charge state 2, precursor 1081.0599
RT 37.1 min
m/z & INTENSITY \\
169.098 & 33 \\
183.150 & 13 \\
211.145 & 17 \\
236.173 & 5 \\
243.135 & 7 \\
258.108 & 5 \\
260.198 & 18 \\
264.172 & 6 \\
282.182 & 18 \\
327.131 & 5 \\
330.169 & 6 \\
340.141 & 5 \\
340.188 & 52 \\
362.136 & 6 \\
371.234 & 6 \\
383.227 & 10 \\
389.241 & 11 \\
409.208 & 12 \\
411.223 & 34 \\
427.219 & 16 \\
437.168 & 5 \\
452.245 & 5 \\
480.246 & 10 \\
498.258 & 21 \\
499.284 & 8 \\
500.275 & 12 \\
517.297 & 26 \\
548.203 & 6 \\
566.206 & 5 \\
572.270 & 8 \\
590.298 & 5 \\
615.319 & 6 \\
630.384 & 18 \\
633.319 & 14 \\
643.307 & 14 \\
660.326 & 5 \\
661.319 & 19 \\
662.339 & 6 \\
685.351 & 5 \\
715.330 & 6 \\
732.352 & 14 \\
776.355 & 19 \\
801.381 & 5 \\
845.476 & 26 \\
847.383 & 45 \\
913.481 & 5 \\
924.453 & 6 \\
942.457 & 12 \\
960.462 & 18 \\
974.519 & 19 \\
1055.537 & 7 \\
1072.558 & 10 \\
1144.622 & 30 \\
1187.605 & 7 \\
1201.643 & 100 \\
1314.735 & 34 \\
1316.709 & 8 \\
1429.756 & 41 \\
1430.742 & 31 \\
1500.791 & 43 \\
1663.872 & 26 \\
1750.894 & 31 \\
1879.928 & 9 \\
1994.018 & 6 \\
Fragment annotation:
260.198 y2 +IK
389.241 y3 +E
517.297 y4 +Q
630.384 y5 +I
845.476 y7 +SQ
974.519 y8 +E
1144.622 y10 +GL
1201.643 y11 +G
1314.735 y12 +I
1429.756 y13 +D
1500.791 y14 +A
1663.872 y15 +Y
1750.894 y16 +S
1879.928 y17 +E
169.098 b2 +AP
282.182 b3 +L
411.223 b4 +E
498.258 b5 +S
661.319 b6 +Y
732.352 b7 +A
847.383 b8 +D
960.462 b9 +I
1187.605 b12 +GGL
371.234 y3-H2O
499.284 y4-H2O
500.275 y4-NH3
264.172 b3-H2O
480.246 b5-H2O
643.307 b6-H2O
942.457 b9-H2O
383.227 a4
1072.558 precursor-NH3²⁺
183.150 PL-CO internal
211.145 PL internal
243.135 LE internal
258.108 QE internal
330.169 LES internal
340.188 PLE internal
427.219 PLES internal
437.168 SYAD internal
Ranked matches:
1. APLESYADIGGLESQIQEIK [0.99]
Modified residues: none
Molecular formula: C95H153N23O34
Matched intensity: 82%
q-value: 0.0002
Observed mass: 2160.105 Da

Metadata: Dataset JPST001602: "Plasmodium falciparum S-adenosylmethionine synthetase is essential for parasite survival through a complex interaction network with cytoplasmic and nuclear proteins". Peptides were generated by digestion with trypsin. The experiment used HCD for fragmentation.